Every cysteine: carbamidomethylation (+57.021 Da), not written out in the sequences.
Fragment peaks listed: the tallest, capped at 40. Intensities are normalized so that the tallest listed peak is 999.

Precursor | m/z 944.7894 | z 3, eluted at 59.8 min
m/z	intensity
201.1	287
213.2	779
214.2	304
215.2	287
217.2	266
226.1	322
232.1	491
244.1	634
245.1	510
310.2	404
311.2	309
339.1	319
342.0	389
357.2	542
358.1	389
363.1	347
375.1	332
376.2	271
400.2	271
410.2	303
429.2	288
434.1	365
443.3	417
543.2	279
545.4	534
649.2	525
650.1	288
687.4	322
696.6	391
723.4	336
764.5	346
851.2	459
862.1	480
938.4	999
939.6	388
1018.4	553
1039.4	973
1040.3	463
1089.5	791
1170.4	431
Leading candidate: AATIAAEDILHDIGAISMTSSDSQAMGR
Estimated confidence: good
Also possible: none in contention
Modifications: none
Molecular formula: C116H194N34O44S2
Theoretical neutral mass: 2831.3430 Da
Intensity explained: 49%
Protein's organism: Bacillus subtilis
Observed mass: 2831.346 Da
Residues whose order the peaks leave open: A1-T3, A5-G14, A15-S17, S21-D22, S23-Q24, G27-R28
Ions assigned:
  232.1 y2
  363.1 y3
  434.1 y4
  649.2 y6
  851.2 y8
  938.4 y9
  1039.4 y10
  1170.4 y11
  244.1 b3
  357.2 b4
  696.6 b14++
  226.1 b3-H2O
  339.1 b4-H2O
  410.2 b5-H2O
  400.2 a5
  650.1 y6 isotope
  939.6 y9 isotope
  1040.3 y10 isotope

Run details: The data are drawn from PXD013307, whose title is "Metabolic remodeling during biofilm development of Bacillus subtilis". organism=Bacillus subtilis subsp. subtilis NCIB 3610 = ATCC 6051 = DSM 10. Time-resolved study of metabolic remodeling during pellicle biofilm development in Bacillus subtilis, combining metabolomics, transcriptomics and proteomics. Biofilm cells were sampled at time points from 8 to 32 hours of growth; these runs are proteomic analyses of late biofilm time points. Recorded for this sample: strain: NCIB 3610; material: pellicle biofilm cells; time: 32 h. Protease: trypsin. Tandem mass spectra were obtained by HCD. The fragment scans are low resolution (about ±0.5 m/z).